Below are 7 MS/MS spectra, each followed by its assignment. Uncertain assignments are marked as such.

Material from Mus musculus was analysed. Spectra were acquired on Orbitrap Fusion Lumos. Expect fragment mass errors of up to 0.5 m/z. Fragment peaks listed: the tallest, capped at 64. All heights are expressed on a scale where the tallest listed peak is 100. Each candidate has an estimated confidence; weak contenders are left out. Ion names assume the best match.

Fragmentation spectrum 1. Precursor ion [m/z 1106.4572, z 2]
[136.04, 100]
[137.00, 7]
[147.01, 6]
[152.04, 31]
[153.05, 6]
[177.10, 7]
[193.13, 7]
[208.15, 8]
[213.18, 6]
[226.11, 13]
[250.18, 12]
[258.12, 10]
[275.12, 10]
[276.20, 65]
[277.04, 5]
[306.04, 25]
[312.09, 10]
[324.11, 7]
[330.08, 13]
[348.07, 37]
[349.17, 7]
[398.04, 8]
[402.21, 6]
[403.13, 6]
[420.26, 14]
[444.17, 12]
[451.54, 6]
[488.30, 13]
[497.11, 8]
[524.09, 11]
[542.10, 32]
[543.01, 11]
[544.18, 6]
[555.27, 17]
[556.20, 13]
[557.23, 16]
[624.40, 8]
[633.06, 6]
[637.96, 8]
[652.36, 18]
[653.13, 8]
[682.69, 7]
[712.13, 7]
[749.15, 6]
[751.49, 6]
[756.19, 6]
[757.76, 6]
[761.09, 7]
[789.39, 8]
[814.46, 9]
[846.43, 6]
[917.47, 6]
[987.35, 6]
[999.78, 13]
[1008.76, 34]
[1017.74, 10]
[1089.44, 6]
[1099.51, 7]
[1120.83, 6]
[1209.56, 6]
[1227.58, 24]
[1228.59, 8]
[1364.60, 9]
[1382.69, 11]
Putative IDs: unassigned

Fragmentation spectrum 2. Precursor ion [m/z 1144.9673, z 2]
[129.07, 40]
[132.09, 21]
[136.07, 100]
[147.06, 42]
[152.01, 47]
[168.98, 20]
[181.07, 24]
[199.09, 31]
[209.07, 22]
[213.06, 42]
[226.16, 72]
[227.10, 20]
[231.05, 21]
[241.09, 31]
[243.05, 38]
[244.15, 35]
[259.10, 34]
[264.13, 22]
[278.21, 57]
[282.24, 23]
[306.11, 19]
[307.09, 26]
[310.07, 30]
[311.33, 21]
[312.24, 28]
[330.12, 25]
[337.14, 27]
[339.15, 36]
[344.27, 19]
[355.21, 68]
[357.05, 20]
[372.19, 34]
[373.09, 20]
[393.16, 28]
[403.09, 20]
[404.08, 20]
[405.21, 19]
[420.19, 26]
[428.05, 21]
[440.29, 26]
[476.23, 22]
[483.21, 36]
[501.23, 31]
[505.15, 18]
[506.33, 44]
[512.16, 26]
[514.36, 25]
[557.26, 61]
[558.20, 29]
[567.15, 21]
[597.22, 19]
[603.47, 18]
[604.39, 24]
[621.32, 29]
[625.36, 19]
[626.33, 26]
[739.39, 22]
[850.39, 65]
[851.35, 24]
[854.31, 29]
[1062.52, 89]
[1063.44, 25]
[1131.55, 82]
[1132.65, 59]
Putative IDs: unassigned

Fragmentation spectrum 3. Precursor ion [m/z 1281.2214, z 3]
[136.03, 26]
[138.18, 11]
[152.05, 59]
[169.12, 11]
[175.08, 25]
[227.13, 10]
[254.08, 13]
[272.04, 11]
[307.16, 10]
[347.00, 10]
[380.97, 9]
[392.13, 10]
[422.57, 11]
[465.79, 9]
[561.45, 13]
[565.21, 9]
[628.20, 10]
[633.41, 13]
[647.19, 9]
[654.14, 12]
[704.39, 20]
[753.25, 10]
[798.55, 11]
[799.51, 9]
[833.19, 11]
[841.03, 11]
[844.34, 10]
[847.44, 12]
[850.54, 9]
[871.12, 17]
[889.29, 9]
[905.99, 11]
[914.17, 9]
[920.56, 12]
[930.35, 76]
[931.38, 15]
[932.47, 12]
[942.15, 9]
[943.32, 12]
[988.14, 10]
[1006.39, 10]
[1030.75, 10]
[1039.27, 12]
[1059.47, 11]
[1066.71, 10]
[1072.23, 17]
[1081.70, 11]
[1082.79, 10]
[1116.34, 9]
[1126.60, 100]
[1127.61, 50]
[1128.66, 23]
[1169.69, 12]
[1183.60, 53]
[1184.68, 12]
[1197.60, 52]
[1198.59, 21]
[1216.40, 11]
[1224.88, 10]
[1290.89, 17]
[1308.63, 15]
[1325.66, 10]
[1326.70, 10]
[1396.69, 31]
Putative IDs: no confident match

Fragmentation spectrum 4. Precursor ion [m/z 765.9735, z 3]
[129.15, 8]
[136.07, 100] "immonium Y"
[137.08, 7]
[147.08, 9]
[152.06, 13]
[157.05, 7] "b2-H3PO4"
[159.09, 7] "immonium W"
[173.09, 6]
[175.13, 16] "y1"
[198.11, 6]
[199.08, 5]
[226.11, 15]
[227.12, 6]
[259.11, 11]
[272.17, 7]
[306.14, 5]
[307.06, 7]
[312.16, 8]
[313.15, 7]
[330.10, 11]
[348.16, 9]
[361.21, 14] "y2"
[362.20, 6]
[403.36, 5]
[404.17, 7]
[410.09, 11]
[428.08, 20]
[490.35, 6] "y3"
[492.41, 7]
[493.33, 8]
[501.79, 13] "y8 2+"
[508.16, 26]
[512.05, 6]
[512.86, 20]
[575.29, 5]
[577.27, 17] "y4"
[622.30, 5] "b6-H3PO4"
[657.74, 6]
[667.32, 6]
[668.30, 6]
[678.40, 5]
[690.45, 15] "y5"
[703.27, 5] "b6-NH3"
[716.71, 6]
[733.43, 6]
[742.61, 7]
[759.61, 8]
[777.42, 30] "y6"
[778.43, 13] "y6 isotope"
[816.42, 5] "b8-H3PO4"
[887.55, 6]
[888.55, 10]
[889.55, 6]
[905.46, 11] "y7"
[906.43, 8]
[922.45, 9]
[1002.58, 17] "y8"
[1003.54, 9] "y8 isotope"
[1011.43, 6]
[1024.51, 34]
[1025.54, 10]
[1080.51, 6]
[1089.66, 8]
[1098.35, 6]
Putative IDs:
  SS[+79.9663]YSSQHGGGVS[+79.9663]PQSLSEWR [speculative]
  S[+79.9663]SYSSQHGGGVS[+79.9663]PQSLSEWR [speculative]
  SSYSS[+79.9663]QHGGGVS[+79.9663]PQSLSEWR [speculative]
  SSYS[+79.9663]SQHGGGVS[+79.9663]PQSLSEWR [speculative]
The doubt is over which residue is modified.
From protein: Membrane-associated phosphatidylinositol transfer protein 1 (Pitpnm1, O35954) | Organism: Mus musculus

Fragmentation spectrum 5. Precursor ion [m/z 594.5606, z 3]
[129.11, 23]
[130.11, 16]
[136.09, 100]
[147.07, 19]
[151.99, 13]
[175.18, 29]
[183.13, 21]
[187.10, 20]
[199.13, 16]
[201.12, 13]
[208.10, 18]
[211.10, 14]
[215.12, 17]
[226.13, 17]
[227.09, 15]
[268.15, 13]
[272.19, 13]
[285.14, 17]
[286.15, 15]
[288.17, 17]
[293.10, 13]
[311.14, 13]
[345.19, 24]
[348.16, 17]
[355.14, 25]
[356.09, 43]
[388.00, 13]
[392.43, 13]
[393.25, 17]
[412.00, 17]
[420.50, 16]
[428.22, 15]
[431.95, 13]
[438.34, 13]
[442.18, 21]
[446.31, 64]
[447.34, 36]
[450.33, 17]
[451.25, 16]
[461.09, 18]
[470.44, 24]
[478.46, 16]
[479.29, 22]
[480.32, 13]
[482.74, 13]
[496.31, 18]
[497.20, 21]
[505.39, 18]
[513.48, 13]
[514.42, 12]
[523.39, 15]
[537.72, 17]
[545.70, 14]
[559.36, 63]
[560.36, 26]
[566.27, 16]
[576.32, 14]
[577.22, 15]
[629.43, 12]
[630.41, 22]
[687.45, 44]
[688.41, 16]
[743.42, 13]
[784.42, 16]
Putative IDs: no reliable match

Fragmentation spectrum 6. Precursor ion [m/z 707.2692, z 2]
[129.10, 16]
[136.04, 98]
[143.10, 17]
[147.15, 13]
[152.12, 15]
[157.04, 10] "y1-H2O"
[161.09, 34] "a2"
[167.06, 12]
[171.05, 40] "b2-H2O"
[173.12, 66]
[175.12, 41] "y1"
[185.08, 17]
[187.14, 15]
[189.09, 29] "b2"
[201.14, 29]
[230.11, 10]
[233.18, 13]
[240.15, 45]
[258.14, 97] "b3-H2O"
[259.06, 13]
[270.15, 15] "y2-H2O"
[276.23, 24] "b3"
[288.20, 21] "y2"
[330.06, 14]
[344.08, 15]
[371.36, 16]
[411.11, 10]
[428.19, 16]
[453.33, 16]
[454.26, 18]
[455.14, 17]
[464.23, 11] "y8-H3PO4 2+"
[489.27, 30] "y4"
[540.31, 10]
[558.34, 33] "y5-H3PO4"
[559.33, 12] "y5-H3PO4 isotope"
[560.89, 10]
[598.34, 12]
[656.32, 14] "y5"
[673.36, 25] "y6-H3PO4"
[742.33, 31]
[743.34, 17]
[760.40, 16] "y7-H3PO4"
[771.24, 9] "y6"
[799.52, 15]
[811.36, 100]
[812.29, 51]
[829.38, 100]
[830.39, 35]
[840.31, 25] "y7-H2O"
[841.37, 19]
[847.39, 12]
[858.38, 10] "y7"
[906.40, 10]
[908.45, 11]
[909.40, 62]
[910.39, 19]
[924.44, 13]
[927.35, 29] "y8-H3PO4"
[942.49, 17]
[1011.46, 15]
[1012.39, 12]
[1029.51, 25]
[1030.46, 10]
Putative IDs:
  TSSLS[+79.9663]SDS[+79.9663]SNLR [tentative]
  TSS[+79.9663]LSSDS[+79.9663]SNLR [speculative]
  TSSLS[+79.9663]SDSS[+79.9663]NLR [speculative]
  TSSLSS[+79.9663]DS[+79.9663]SNLR [speculative]
The doubt is over which residue is modified.
From protein: Dysbindin domain-containing protein 2 (Dbndd2, Q9CRD4) | Organism: Mus musculus

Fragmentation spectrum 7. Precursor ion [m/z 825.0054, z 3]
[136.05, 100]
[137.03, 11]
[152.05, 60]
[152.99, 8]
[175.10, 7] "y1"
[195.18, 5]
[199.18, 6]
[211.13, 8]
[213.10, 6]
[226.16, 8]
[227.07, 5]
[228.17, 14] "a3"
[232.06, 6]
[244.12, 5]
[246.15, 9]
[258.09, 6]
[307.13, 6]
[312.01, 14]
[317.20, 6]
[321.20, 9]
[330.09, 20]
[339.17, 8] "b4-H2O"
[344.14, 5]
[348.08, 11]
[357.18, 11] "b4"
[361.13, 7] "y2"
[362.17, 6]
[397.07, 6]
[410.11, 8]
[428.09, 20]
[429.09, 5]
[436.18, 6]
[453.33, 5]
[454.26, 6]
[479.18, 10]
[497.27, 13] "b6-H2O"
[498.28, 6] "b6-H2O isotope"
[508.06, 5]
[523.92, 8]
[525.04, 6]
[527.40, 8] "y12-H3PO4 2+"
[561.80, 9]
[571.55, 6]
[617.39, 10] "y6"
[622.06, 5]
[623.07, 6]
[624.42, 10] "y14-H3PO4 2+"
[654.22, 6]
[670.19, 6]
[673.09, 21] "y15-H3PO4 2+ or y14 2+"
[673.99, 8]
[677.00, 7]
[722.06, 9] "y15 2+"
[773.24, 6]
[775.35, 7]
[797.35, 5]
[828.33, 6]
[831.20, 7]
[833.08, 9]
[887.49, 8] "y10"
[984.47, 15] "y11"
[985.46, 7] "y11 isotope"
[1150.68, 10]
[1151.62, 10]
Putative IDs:
  ASPTGTPGT[+79.9663]T[+79.9663]PPPS[+79.9663]PGGGVGGAAWR [speculative]
  ASPTGT[+79.9663]PGTT[+79.9663]PPPS[+79.9663]PGGGVGGAAWR [speculative]
  ASPTGT[+79.9663]PGT[+79.9663]TPPPS[+79.9663]PGGGVGGAAWR [speculative]
  AS[+79.9663]PTGTPGTT[+79.9663]PPPS[+79.9663]PGGGVGGAAWR [speculative]
The doubt is over which residue is modified.
From protein: Serine/threonine-protein kinase BRSK1 (Brsk1, Q5RJI5) | Organism: Mus musculus